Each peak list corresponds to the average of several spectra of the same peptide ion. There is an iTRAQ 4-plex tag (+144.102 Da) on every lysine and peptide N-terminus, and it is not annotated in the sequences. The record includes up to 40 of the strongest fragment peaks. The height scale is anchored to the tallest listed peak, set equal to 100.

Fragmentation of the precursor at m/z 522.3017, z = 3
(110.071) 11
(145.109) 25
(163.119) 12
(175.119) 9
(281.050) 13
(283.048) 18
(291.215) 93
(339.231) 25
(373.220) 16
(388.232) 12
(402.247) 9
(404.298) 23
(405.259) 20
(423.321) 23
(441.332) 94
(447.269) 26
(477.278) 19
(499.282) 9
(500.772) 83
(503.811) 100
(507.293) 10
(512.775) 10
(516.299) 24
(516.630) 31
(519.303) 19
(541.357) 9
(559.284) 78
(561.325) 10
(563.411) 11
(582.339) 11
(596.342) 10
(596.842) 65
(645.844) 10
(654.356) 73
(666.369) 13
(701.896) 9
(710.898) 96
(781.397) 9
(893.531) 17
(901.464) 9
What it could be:
- IDADISENKK | 99%
Modified residues: only the fixed ones
Intensity explained: 52%
Assigned peaks:
(110.071) 11 ?
(145.109) 25 cleaved tag
(163.119) 12 ?
(175.119) 9 ?
(281.050) 13 ?
(283.048) 18 ?
(291.215) 93 y1+
(339.231) 25 y3++
(373.220) 16 b2+
(388.232) 12 ?
(402.247) 9 ?
(404.298) 23 ?
(405.259) 20 ?
(423.321) 23 ?
(441.332) 94 ?
(447.269) 26 y5++
(477.278) 19 ?
(499.282) 9 ?
(500.772) 83 ?
(503.811) 100 y6++
(507.293) 10 ?
(512.775) 10 ?
(516.299) 24 p-H2O+++
(516.630) 31 p-NH3+++
(519.303) 19 ?
(541.357) 9 ?
(559.284) 78 b4+
(561.325) 10 y7++
(563.411) 11 y2+
(582.339) 11 ?
(596.342) 10 ?
(596.842) 65 y8++
(645.844) 10 y9-NH3++
(654.356) 73 y9++
(666.369) 13 ?
(701.896) 9 ?
(710.898) 96 ?
(781.397) 9 ?
(893.531) 17 y5+
(901.464) 9 ?

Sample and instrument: The specimen is from Plasmodium falciparum. Fragmented using HCD.